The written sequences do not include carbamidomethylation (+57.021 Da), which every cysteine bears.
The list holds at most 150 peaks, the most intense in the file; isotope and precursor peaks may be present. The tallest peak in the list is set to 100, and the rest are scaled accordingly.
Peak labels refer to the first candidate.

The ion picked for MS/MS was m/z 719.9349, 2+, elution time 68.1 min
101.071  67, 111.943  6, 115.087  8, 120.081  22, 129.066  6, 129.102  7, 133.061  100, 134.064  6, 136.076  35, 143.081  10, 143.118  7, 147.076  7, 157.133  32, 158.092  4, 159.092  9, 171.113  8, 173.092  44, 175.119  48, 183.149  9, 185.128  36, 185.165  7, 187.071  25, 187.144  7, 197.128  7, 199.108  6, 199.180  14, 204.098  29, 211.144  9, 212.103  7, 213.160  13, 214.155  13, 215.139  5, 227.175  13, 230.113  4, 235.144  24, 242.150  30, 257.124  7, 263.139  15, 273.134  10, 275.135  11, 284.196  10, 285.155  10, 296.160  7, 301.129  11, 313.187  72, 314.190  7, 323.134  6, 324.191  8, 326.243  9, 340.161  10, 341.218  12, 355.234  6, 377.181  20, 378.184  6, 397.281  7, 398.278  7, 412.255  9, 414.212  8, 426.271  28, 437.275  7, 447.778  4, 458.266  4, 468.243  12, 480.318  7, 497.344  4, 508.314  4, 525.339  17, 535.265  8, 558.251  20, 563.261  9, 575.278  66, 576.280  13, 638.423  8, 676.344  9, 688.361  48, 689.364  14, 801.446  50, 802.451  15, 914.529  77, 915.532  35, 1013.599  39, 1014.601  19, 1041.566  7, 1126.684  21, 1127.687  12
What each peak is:
imm(Q)	101.071
a2	157.133
y1-NH3	158.092
int. PT-CO	171.113
y1	175.119
int. IP-CO	183.149
b2	185.128
int. LV-CO	185.165
int. PT	199.108
int. LL-CO	199.180
int. IP	211.144
int. LV	213.160
int. LQ-CO	214.155
int. LL	227.175
int. LQ	242.150
b3-NH3	296.160
b3	313.187
b3 13C	314.190
int. LVL	326.243
int. QLV	341.218
int. LQL	355.234
y3	377.181
y3 13C	378.184
a4	398.278
b4	426.271
a5	497.344
b5-NH3	508.314
b5	525.339
y5-NH3	558.251
y5	575.278
y5 13C	576.280
b6	638.423
y6	688.361
y6 13C	689.364
y7	801.446
y7 13C	802.451
y8	914.529
y8 13C	915.532
y9	1013.599
y9 13C	1014.601
y10	1126.684
y10 13C	1127.687
Ranking:
1. ALQLVLLIPTSDR (prob. 0.99)
PTMs: none | Monoisotopic mass: 1437.8555 Da | Explained intensity: 63% | Bonds covered: 9 of 12 | Precursor neutral mass: 1437.855 Da | Termini: one end was not made by the enzyme | Order not fixed by the main ion series: A1-L2, P9-T10, S11-D12

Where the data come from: The sample is from Synechococcus elongatus PCC 7942 = FACHB-805. Sample details: strain: PCC 7942; material: isolated thylakoid membranes; genotype: wild type; medium: BG11; treatment: growth light (40 µmol photons m-2 s-1); time: 14 days. The protease used was trypsin. The instrument in this experiment was Q Exactive.